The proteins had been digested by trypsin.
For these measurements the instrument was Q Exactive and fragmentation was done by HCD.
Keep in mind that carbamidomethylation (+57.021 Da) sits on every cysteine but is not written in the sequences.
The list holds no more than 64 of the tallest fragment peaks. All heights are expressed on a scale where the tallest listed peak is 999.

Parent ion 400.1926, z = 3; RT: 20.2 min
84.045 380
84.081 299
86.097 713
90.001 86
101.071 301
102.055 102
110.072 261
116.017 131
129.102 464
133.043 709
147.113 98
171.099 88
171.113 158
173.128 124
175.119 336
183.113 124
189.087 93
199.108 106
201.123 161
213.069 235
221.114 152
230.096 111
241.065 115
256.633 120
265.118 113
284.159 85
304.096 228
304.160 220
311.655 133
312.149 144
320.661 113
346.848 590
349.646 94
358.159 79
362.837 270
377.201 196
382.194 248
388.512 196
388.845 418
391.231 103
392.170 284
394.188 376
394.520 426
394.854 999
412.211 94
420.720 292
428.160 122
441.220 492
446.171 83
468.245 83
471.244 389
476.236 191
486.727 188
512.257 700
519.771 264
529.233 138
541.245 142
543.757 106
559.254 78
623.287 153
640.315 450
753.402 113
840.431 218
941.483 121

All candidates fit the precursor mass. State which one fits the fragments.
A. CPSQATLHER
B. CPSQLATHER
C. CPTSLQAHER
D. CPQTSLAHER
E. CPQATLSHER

CPTSLQAHER (C). A count of matched b and y ions gives 7 for A, 7 for B, 17 for C, 9 for D and 7 for E.

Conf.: 99%
Peaks accounted for:
84.05 immonium E-18
86.10 immonium L/I
101.07 immonium Q
102.06 immonium E
110.07 immonium H
133.04 a1
171.11 internal PT-28
173.13 internal SL-28
175.12 y1
183.11 internal SL-18
189.09 internal TS
199.11 internal PT
201.12 internal SL
221.11 y3(2+)
230.10 a2
256.63 y4(2+)
304.16 y2
311.66 y5-18(2+)
312.15 y5-17(2+)
320.66 y5(2+)
346.85 y9(3+)
377.20 y6(2+)
394.19 prec-18(3+)
394.52 prec-17(3+)
412.21 y7-17(2+)
420.72 y7(2+)
428.16 b4-18
441.22 y3
446.17 b4
471.24 y8(2+)
512.26 y4
519.77 y9(2+)
541.25 b5-18
559.25 b5
623.29 y5-17
640.32 y5
753.40 y6
840.43 y7
941.48 y8